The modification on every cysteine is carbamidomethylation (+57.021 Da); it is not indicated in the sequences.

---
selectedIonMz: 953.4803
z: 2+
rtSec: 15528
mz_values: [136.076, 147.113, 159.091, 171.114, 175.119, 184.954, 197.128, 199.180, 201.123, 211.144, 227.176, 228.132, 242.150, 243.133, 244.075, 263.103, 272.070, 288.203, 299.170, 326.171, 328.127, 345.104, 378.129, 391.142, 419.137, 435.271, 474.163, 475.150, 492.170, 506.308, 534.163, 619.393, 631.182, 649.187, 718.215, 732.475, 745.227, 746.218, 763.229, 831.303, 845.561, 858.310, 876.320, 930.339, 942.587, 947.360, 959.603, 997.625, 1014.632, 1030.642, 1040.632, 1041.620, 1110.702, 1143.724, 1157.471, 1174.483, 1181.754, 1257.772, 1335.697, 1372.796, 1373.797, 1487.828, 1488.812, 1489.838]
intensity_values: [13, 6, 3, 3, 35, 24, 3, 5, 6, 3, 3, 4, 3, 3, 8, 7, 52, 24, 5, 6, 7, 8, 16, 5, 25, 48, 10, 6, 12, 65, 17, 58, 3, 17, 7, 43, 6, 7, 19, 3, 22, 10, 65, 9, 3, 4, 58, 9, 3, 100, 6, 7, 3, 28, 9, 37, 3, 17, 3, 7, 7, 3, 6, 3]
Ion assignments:
mz,ion
175.119,y(1)
199.180,int. LL-28
227.176,int. LL
228.132,int. NL
244.075,a(2)
263.103,int. FD
272.070,b(2)
288.203,y(2)
299.170,int. NLA
345.104,int. DDN
378.129,int. FDD
391.142,a(3)
419.137,b(3)
435.271,y(3)
492.170,int. FDDN
506.308,y(4)
534.163,b(4)
619.393,y(5)
631.182,b(5)-18
649.187,b(5)
732.475,y(6)
745.227,b(6)-18
763.229,b(6)
845.561,y(7)
858.310,b(7)-18
876.320,b(7)
947.360,b(8)
959.603,y(8)
1030.642,y(9)
1143.724,y(10)
1174.483,b(10)
1257.772,y(11)
1372.796,y(12)
1373.797,y(12)+i
1487.828,y(13)
Top candidate: (-17.03)-QCFDDNLANLLLAFLR
Confidence: firm, 99%
Modifications: cyclisation to pyroglutamate on the N-terminus
Elemental formula: C86H132N22O25S
Precursor mass error: +0.3 ppm
Intensity explained: 83%
Bonds covered: 14 of 15
Organism: Homo sapiens
Neutral mass: 1904.946 Da

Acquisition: Biological source: Homo sapiens. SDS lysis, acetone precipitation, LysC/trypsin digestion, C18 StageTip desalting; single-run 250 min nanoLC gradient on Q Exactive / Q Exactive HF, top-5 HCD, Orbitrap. The sample: material: high-grade serous ovarian tumour tissue; clinical group: high-grade serous ovarian cancer. Digestion was done with trypsin. The method of fragmentation was HCD.